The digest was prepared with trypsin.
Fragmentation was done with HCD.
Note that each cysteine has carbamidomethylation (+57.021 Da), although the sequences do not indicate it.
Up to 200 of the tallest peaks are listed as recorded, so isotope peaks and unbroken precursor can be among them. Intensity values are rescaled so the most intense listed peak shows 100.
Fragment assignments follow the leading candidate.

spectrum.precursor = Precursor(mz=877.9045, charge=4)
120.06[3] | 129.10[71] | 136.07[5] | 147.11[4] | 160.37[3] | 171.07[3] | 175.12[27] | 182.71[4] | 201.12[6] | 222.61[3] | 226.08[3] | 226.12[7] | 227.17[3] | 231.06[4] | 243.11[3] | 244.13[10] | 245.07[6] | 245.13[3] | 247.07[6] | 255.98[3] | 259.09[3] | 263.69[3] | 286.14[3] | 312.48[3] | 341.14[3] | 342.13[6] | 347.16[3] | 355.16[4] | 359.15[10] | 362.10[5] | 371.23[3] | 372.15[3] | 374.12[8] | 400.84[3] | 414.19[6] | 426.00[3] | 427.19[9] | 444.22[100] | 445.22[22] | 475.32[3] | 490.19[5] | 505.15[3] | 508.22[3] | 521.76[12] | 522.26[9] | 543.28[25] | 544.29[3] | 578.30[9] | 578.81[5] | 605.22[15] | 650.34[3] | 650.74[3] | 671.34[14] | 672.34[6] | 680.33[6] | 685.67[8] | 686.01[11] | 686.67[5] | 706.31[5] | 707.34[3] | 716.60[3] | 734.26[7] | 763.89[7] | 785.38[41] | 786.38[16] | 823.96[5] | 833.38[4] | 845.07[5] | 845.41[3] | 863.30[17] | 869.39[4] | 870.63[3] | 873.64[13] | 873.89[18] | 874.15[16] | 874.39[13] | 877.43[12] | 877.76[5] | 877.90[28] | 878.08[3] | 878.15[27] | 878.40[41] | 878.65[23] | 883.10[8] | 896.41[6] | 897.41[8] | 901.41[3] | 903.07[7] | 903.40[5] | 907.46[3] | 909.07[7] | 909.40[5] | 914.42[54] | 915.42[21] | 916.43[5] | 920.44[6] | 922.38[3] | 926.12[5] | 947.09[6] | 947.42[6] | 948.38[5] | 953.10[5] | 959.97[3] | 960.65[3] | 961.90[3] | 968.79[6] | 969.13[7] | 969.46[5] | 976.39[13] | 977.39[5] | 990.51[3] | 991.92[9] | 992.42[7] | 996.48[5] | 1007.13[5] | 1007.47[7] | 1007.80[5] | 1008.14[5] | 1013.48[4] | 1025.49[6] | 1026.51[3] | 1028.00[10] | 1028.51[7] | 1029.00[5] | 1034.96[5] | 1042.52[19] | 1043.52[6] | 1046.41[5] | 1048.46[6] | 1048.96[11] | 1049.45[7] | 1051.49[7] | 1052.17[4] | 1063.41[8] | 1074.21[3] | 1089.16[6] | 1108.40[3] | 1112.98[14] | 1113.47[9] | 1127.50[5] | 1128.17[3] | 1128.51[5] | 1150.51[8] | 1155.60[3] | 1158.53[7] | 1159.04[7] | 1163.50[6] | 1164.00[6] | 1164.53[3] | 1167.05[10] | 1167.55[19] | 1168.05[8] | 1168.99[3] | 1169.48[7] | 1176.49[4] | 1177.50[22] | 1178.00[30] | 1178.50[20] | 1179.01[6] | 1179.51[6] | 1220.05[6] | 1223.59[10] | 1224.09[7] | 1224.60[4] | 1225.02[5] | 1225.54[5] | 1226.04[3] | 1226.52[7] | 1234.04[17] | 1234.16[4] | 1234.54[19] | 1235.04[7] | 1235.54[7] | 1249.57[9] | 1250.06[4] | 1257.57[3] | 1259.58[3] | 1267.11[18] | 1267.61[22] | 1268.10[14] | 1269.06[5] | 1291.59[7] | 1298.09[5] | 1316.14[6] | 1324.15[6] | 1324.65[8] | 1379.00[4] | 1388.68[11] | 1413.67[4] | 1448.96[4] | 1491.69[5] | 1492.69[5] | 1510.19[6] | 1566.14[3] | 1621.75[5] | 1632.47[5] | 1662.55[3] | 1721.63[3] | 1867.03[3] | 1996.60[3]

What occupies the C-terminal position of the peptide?
Arginine, R.

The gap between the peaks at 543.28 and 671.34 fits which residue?
The two peaks differ by 128.06; this matches glutamine (Q), residue mass 128.06.

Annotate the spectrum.
- y1+ +R, 175.12
- y3+ +GD, 347.16
- y4+ +P, 444.22
- y4++, 222.61
- y5+ +V, 543.28
- y6+ +Q, 671.34
- y7+ +N, 785.38
- y8+ +E, 914.42
- y9+ +K, 1042.52
- y9++, 521.76
- y10+ +L, 1155.60
- y10++, 578.30
- y12+ +EE, 1413.67
- y12++, 707.34
- y13++ +I, 763.89
- y17++, 1028.00
- y17+++, 685.67
- y19++ +YD, 1167.05
- y20++ +I, 1223.59
- y21++ +S, 1267.11
- y21+++, 845.07
- y24+++ +EEI, 968.79
- y25++ +D, 1510.19
- y25+++, 1007.13
- y27+++ +DM, 1089.16
- y28+++ +D, 1127.50
- b2+ +KD, 244.13
- b3+ +D, 359.15
- b4+ +M, 490.19
- b5+ +D, 605.22
- b6+ +E, 734.26
- b7+ +E, 863.30
- b8+ +I, 976.39
- b9+ +S, 1063.41
- b10+ +I, 1176.49
- b16++, 991.92
- b17++ +I, 1048.46
- b18++ +E, 1112.98
- b19++ +E, 1177.50
- b20++ +L, 1234.04
- b21++ +K, 1298.09
- y4-NH3+, 427.19
- y8-H2O+, 896.41
- y9-NH3+, 1025.49
- y19-NH3++, 1158.53
- b2-H2O+, 226.12
- b3-H2O+, 341.14
- b3-NH3+, 342.13
- b3-H2O++, 171.07
- b19-NH3++, 1168.99
- a8+, 948.38
- p-NH3++++, 873.64
- p++++, 877.90
- internal IS, 201.12
- internal DD, 231.06
- internal NQ, 243.11
- internal DE, 245.07
- internal DM, 247.07
- internal EE, 259.09
- internal DDM, 362.10
- internal ELK, 371.23
- internal ENQ, 372.15
- internal DEE, 374.12
- internal MDEE, 505.15
- Imm-Y, 136.07
- b2+ iso1, 245.13
- y4+ iso1, 445.22
- y9++ iso1, 522.26
- y5+ iso1, 544.29
- y10++ iso1, 578.81
- y6+ iso1, 672.34
- y17+++ iso1, 686.01
- y7+ iso1, 786.38
- y21+++ iso1, 845.41
- p-NH3++++ iso1, 873.89
- p-NH3++++ iso2, 874.15
- p-NH3++++ iso3, 874.39
- p++++ iso1, 878.15
- p++++ iso2, 878.40
- p++++ iso3, 878.65
- y8+ iso1, 915.42
- y8+ iso2, 916.43
- y24+++ iso1, 969.13
- y24+++ iso2, 969.46
- b8+ iso1, 977.39
- b16++ iso1, 992.42
- y25+++ iso1, 1007.47
- y25+++ iso2, 1007.80
- y25+++ iso3, 1008.14
- y17++ iso1, 1028.51
- y17++ iso2, 1029.00
- y9+ iso1, 1043.52
- b17++ iso1, 1048.96
- b17++ iso2, 1049.45
- y19-NH3++ iso1, 1159.04
- y19++ iso1, 1167.55
- y19++ iso2, 1168.05
- b19-NH3++ iso1, 1169.48
- b19++ iso1, 1178.00
- b19++ iso2, 1178.50
- b19++ iso3, 1179.01
- y20++ iso1, 1224.09
- y20++ iso2, 1224.60
- b20++ iso1, 1234.54
- b20++ iso2, 1235.04
- b20++ iso3, 1235.54
- y21++ iso1, 1267.61
- y21++ iso2, 1268.10

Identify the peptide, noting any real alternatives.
{"KDDMDEEISIYDGRWEIEELKENQVPGDR": 0.99}

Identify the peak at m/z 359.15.
The signal at m/z 359.15 is annotated b3+: the first 3 residues (KDD), charge 1+.

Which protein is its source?
Calmegin (CLGN, O14967), residues 81 to 109.

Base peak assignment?
What appears at m/z 444.22 is y4+, namely the last 4 residues (PGDR), charge 1+.

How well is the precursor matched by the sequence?
Calculation gives m/z 877.9098, hence an error of -6.0 ppm.